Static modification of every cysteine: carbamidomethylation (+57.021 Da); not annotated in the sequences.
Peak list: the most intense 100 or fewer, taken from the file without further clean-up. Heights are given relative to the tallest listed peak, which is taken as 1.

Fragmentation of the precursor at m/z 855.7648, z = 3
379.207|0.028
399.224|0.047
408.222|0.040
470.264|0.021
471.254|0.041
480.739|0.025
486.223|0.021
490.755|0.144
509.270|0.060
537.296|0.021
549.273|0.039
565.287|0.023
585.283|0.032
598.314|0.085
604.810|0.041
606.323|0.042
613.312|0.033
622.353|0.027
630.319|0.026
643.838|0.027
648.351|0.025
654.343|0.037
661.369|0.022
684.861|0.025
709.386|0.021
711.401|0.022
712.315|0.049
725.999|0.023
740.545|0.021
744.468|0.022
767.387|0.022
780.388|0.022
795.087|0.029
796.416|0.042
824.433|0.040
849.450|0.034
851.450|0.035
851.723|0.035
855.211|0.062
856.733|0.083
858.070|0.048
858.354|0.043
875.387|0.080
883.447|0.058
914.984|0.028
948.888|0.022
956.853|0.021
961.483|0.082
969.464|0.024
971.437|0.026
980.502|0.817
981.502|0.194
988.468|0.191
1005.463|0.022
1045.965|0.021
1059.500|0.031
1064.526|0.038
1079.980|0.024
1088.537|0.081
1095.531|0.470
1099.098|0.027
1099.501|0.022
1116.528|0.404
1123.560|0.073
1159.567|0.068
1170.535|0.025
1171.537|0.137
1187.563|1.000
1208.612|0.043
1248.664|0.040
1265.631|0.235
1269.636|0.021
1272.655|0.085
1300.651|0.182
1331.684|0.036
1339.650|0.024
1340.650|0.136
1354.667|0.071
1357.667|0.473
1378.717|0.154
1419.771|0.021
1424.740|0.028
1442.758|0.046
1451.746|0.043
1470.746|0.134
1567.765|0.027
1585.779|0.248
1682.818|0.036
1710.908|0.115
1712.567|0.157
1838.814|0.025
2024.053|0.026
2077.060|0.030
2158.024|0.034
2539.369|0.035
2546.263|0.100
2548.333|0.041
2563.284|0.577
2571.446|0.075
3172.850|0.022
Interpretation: QHLWM[Oxidation]YLQALGLDPSSSITFGGK
Estimated confidence: 0.99
Elemental formula: C117H177N29O34S | Calculated mass: 2564.2733 Da | Mass error: -0.3 ppm | Share of listed intensity explained: 67% | Protein: HAUS augmin-like complex, subunit 6 (Haus6, Q6NV99) | Protein's organism: Mus musculus | Order taken from the database: Q1-H2, F20-K23
Explained peaks:
379.207  b3
399.224  int LGLD
408.222  y4
486.223  b7-NH3²⁺
490.755  y10²⁺
509.270  y5
565.287  b4
585.283  b9-H2O²⁺
604.810  y12²⁺
622.353  y6
709.386  y7
712.315  b5
767.387  y21³⁺
796.416  y8
858.354  b6-NH3
875.387  b6
883.447  y9
971.437  b7-NH3
980.502  y10
981.502  y10 13C
988.468  b7
1088.537  a8
1095.531  y11
1099.501  b8-NH3
1116.528  b8
1123.560  b9-CH4SO
1159.567  a9
1170.535  b9-NH3
1187.563  b9
1208.612  y12
1265.631  y13
1272.655  a10
1300.651  b10
1339.650  b11-H2O
1340.650  b11-NH3
1357.667  b11
1378.717  y14
1442.758  a12
1470.746  b12
1567.765  b13-H2O
1585.779  b13
1682.818  b14

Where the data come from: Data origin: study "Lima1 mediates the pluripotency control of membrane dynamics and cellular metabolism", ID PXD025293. The origin of the sample is Mus musculus. The digestion used trypsin. Acquired on timsTOF Pro. Note that fragments of known charge are reported as if singly charged.